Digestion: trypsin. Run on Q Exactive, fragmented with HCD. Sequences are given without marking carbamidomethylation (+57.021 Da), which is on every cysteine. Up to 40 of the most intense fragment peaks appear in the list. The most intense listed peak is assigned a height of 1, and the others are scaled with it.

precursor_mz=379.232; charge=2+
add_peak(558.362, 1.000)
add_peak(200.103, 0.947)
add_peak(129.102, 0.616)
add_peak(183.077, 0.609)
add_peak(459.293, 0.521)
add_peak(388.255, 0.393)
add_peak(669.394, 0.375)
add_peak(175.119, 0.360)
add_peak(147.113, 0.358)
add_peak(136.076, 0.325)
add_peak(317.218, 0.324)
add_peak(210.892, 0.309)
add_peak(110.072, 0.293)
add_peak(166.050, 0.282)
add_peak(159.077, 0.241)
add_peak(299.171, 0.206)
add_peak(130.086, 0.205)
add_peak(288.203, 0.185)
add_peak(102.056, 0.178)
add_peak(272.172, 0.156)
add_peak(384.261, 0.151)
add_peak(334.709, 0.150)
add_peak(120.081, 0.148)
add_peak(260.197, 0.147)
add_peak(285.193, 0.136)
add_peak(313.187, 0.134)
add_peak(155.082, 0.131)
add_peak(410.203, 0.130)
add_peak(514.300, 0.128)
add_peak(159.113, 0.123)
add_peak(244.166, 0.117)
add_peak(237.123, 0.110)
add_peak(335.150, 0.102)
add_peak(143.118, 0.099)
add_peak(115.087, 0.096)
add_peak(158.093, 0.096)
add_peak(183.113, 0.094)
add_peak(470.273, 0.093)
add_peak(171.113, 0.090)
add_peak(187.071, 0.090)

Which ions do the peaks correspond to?
  147.113 y1+ +K
  260.197 y2+ +L
  317.218 y3+ +G
  388.255 y4+ +A
  459.293 y5+ +A
  558.362 y6+ +V
  200.103 b2+ +AQ
  299.171 b3+ +V
  129.102 y1-H2O+
  130.086 y1-NH3+
  669.394 y7-NH3+
  183.077 b2-NH3+
  143.118 int. VA-CO
  171.113 int. VA
  313.187 int. AAGL

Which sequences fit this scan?
AQVAAGLK
Assignment confidence: firm, 99%
Other contenders: none found

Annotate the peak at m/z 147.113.
The ion y1+ accounts for m/z 147.113: the last residue (K), charge 1+.